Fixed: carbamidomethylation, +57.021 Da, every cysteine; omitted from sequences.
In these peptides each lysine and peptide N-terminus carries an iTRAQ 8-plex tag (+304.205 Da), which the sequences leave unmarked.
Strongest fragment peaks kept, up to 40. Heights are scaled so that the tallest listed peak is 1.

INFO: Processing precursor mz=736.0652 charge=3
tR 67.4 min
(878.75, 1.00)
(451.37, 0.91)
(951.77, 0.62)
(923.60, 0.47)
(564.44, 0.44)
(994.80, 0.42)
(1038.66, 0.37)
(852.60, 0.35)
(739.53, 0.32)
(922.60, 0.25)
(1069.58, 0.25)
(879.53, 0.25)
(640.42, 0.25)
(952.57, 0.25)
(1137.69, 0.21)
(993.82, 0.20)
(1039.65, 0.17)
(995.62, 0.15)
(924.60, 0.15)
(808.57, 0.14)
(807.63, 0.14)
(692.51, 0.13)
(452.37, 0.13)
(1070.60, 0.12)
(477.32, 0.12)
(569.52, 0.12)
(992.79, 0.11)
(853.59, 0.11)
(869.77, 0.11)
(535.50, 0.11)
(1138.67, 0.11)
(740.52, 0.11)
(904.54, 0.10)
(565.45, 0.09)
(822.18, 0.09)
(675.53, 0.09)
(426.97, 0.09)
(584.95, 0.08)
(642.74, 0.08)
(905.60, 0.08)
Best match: TAYVLADVM(ox)DDQLK [confident]
Theoretical neutral mass: 2205.1812 Da; Precursor mass error: -3.4 ppm; Bond coverage: 12 of 13; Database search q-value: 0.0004; Residues whose order the peaks leave open: T1-A2
Peak labels: 426.97 b5 2+, 451.37 y1, 452.37 y1 isotope, 477.32 b2, 535.50 y6 2+, 564.44 y2, 565.45 y2 isotope, 569.52 b8 2+, 584.95 y7 2+, 640.42 b3, 642.74 y8 2+ or b9 2+, 675.53 y3-NH3, 692.51 y3, 739.53 b4, 740.52 b4 isotope, 807.63 y4, 822.18 b12 2+, 852.60 b5, 853.59 b5 isotope, 878.75 b13 2+, 904.54 y5-H2O, 922.60 y5, 923.60 b6, 924.60 b6 isotope, 1038.66 b7, 1039.65 b7 isotope, 1069.58 y6, 1070.60 y6 isotope, 1137.69 b8, 1138.67 b8 isotope

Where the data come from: The specimen is from Rattus rattus. Experimental condition: material: INS-1E insulinoma cells; strain: INS-1E. The peptides result from digestion with trypsin. The measurements used LTQ Orbitrap Velos as the mass spectrometer and CID for fragmentation. The fragment scans are low resolution (about ±0.5 m/z).